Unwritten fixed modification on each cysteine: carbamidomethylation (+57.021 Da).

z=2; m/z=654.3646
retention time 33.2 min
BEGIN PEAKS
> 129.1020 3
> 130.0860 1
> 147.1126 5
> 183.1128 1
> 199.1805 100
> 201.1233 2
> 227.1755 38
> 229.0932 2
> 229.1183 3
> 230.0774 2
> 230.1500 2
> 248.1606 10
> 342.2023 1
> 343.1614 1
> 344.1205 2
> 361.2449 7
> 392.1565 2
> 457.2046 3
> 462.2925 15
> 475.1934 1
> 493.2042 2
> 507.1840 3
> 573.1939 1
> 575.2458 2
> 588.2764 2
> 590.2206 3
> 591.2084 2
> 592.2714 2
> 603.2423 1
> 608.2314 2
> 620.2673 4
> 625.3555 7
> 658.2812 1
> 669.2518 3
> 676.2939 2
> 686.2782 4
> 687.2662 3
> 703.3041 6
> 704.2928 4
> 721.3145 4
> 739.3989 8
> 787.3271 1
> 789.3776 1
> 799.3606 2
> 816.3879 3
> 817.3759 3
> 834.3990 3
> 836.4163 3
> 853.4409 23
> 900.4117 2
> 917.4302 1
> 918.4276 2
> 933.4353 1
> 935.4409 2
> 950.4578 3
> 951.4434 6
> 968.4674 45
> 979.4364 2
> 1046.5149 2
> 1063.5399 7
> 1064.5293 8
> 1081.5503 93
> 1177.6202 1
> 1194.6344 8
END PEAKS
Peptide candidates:
  IILDNNYTLTK [99%]
Chemical formula: C59H98N14O19; Precursor mass error: +1.1 ppm; Matched intensity: 85%; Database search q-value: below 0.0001; Measured neutral mass: 1306.715 Da
Annotated peaks: 129.1020 is y1-H2O | 130.0860 is y1-NH3 | 147.1126 is y1 | 199.1805 is a2 | 201.1233 is internal LD-CO | 227.1755 is b2 | 229.0932 is internal NN | 229.1183 is internal LD | 230.0774 is internal DN | 230.1500 is y2-H2O | 248.1606 is y2 | 342.2023 is internal ILD | 343.1614 is internal LDN | 344.1205 is internal DNN | 361.2449 is y3 | 392.1565 is internal NNY | 457.2046 is internal LDNN | 462.2925 is y4 | 493.2042 is internal NNYT | 507.1840 is internal DNNY | 625.3555 is y5 | 739.3989 is y6 | 836.4163 is y7-NH3 | 853.4409 is y7 | 950.4578 is y8-H2O | 951.4434 is y8-NH3 | 968.4674 is y8 | 1063.5399 is y9-H2O | 1064.5293 is y9-NH3 | 1081.5503 is y9 | 1177.6202 is y10-NH3 | 1194.6344 is y10

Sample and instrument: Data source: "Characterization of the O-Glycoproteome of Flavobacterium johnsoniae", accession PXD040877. Organism(s): Flavobacterium johnsoniae UW101. Recorded for this sample: strain: UW101; extract: SDS-PAGE gel bands, trypsin digest. Proteins were digested with trypsin. Acquisition was done on Orbitrap Fusion Lumos.